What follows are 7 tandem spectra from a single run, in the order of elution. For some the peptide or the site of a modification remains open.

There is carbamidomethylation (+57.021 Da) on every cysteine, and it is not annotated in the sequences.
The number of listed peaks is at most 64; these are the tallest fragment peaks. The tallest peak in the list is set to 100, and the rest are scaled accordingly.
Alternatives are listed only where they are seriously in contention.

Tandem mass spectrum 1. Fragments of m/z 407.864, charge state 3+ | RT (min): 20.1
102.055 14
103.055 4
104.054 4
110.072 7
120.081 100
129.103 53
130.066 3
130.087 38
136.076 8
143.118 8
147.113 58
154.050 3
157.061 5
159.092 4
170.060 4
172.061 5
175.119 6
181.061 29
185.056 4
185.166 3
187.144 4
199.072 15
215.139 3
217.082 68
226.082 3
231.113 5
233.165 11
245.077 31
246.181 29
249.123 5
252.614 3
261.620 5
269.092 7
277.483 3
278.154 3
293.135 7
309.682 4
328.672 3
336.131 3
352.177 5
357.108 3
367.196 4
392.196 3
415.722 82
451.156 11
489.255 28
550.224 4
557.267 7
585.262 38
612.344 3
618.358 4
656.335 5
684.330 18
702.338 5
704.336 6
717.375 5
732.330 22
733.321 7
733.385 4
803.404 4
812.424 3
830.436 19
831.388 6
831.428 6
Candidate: DEFPDRSEVK [0.99]
From protein: Microtubule-associated protein futsch-like (LOC116298974, A0A6P8ICI1)
Order not shown by the fragments: D1-E2, R6-E8
Peak identities:
120.08	imm(F)
415.72	y7 2+
217.08	a2
147.11	y1
129.10	y1-H2O
130.09	y1-NH3
585.26	int PDRSE
245.08	b2
246.18	y2
489.26	y8 2+
830.44	y7
684.33	int PDRSEV
102.06	imm(E)
309.68	y5 2+
733.39	y6
618.36	y5
367.20	y6 2+
812.42	y7-H2O
277.48	y7 3+

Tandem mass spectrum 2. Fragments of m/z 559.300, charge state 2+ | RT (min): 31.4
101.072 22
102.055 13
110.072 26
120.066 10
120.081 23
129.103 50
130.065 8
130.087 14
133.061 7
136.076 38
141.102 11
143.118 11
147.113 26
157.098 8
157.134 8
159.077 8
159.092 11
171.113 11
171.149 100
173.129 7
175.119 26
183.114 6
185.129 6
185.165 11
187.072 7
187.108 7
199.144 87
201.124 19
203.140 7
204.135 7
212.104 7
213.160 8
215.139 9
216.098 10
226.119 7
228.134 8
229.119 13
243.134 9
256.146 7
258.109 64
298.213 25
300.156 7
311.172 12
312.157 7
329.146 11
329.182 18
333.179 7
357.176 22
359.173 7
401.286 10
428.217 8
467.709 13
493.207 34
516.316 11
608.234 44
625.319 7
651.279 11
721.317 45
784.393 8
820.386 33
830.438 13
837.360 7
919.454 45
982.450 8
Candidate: VVVVIN(deam)CGEK [0.99]
From protein: Spectrin alpha chain, non-erythrocytic 1-like (LOC116308157, A0A6P8J9G7)
Order not shown by the fragments: G8-E9
Peak identities:
171.15	a2
199.14	b2
129.10	y1-H2O
721.32	y6
919.45	y8
608.23	y5
493.21	y4
820.39	y7
147.11	y1
298.21	b3
201.12	int IN(deam)-CO
130.09	y1-NH3
102.06	imm(E)
229.12	int IN(deam)
185.17	int VI-CO
213.16	int VI
159.08	int GE-CO
333.18	y3
187.07	int GE

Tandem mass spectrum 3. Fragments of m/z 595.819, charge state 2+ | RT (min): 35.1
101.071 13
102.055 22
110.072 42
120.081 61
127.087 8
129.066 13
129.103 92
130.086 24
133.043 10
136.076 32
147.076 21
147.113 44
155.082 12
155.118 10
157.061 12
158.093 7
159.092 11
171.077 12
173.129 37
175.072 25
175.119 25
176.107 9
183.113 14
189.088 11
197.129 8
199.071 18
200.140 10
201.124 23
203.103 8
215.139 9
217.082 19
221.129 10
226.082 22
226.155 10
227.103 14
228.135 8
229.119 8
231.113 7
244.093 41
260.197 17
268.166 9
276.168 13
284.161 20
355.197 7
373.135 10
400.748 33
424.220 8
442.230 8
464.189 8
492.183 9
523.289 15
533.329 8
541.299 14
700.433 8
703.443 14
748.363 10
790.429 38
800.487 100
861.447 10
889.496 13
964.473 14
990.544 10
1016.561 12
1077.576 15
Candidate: SSSEPGLSSVIK [0.99]
From protein: Rootletin-like isoform X2 (LOC116290534, A0A6P8HLA1)
Order not shown by the fragments: S3-E4, G6-L7, S8-V10
Peak identities:
800.49	y8
129.10	y1-H2O
147.11	y1
244.09	b3-H2O
400.75	y8 2+
175.07	b2
130.09	y1-NH3
102.06	imm(E)
147.08	a2
260.20	y2
541.30	int PGLSSV
703.44	y7
157.06	b2-H2O
1016.56	y10
373.14	b4-H2O
268.17	int PGL
442.23	int PGLSS
533.33	y5
355.20	int PGLS

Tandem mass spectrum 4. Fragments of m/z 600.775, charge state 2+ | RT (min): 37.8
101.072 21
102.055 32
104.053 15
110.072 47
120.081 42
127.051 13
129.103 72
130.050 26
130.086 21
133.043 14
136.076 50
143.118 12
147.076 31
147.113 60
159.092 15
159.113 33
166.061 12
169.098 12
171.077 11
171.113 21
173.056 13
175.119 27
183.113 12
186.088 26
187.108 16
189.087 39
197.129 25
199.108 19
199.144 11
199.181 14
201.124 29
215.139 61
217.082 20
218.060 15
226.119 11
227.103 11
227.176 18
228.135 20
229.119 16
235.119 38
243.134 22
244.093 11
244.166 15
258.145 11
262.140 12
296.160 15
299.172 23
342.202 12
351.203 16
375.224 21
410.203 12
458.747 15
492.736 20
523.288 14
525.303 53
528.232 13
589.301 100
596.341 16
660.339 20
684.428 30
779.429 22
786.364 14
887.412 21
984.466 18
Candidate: SEPTDVDYFK [0.70]
Peak identities:
129.10	y1-H2O
147.11	y1
136.08	imm(Y)
120.08	imm(F)
189.09	a2
102.06	imm(E)
887.41	y7
130.09	y1-NH3
217.08	b2
492.74	y8 2+
984.47	y8
786.36	y6
528.23	int PTDVD

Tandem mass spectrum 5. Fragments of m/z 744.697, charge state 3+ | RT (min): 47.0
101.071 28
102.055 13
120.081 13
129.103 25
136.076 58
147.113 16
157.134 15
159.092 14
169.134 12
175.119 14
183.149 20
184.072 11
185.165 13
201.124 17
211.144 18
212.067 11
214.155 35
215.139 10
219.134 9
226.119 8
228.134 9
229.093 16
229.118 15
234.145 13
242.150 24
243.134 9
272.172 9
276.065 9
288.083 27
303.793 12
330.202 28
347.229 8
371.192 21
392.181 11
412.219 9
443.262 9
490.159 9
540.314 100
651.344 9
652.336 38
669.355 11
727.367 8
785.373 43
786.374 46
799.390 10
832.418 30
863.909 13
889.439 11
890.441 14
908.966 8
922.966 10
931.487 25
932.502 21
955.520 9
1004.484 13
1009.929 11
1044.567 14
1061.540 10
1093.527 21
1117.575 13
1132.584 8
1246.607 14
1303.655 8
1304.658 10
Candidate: LDYLEGSTVDKQTLSTMDSK with an M+1 precursor [0.90]
From protein: Unconventional myosin-XVIIIa-like (LOC116286766, A0A6P8H9N8)
Order not shown by the fragments: L1-D2, G6-S7, T8-D18
Peak identities:
136.08	imm(Y)
101.07	imm(Q)
129.10	y1-H2O
201.12	a2
147.11	y1
229.12	b2
863.91	y16 2+
102.06	imm(E)
234.15	y2
392.18	b3
799.39	y15 2+
727.37	y13 2+

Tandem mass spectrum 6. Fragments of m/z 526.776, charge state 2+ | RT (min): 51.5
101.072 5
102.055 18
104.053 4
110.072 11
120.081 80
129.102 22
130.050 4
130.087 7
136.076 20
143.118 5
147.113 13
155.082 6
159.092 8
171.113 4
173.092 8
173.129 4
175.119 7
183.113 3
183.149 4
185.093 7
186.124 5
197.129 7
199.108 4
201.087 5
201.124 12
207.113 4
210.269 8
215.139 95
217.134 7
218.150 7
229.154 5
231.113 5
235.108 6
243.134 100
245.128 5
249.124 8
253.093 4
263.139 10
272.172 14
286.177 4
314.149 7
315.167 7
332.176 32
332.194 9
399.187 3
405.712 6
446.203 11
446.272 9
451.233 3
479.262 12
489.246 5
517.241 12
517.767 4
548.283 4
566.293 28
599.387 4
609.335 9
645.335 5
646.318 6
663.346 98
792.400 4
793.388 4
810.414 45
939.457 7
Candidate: QSDLYALSR [0.30]
Peak identities:
136.08	imm(Y)
609.34	y5
446.27	y4
175.12	y1
101.07	a1
245.13	y2-NH3
517.77	parent-H2O 2+

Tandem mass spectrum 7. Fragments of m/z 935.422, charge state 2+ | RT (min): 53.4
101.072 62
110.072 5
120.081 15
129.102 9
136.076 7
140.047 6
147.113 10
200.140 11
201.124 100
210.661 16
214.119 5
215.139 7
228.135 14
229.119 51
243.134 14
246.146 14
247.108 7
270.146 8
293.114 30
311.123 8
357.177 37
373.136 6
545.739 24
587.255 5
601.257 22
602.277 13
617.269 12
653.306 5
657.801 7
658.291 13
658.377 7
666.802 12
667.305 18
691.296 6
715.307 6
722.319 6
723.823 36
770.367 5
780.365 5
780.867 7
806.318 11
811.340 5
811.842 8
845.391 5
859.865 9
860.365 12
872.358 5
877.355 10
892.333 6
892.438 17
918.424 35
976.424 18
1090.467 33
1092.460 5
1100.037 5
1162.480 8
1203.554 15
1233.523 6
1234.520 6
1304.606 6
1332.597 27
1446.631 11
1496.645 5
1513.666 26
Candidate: DIQPFDGHHDAVNIEY [0.75]
Peak identities:
201.12	a2
101.07	imm(Q)
229.12	b2
357.18	b3
723.82	b13 2+
293.11	y2-H2O
1332.60	b12
1513.67	y13
667.31	b12 2+ iso1
120.08	imm(F)
243.13	int IE
228.14	int NI
658.29	b12-NH3 2+
617.27	b11 2+
666.80	b12 2+
200.14	int NI-CO
1446.63	b13
1162.48	b10
311.12	y2
136.08	imm(Y)
657.80	b12-H2O 2+
780.87	b14 2+ iso1
215.14	int IE-CO
1234.52	b11 iso1
691.30	int PFDGHH
1233.52	b11
1304.61	a12
715.31	b13-NH3 2+
780.37	b14 2+
1496.65	y13-NH3
214.12	int VN
110.07	imm(H)

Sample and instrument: The sample was prepared from Actinia fragacea. Sample details: extract: SDT buffer protein extract, trypsin digest. Proteins were digested with trypsin. Spectra from Q Exactive HF, fragmentation method HCD.